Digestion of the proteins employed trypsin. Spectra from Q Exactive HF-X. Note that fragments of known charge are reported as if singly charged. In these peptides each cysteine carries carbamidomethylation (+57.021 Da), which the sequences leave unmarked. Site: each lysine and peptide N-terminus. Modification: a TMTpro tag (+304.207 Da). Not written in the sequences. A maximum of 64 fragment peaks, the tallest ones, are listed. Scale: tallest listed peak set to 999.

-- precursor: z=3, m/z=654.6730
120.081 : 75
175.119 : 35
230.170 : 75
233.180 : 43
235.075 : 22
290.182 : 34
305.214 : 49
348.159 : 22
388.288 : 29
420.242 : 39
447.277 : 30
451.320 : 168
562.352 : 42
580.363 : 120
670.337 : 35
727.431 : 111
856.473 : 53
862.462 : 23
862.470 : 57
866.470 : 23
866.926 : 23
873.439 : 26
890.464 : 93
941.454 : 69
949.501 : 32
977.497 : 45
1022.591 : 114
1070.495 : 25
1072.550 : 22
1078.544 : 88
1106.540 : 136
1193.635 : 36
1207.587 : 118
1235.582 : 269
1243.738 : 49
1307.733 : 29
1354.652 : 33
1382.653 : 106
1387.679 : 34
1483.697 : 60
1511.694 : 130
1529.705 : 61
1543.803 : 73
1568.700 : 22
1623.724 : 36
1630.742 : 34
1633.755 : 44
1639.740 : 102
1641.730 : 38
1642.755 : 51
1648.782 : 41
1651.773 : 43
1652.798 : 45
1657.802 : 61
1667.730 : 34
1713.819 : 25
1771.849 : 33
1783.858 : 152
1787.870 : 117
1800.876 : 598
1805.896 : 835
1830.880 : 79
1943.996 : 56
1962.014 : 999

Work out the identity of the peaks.
451.320 → y1
580.363 → y2
727.431 → y3
856.473 → y4
1072.550 → y6
890.464 → b5
977.497 → b6
1106.540 → b7
1235.582 → b8
1382.653 → b9
1511.694 → b10
562.352 → y2-H2O
1483.697 → y10-H2O
873.439 → b5-NH3
862.470 → a5
949.501 → a6
1078.544 → a7
1207.587 → a8
1354.652 → a9
1962.014 → precursor
120.081 → imm F
305.214 → intact tag

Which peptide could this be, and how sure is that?
RGENESEEFEK [very high, 99%]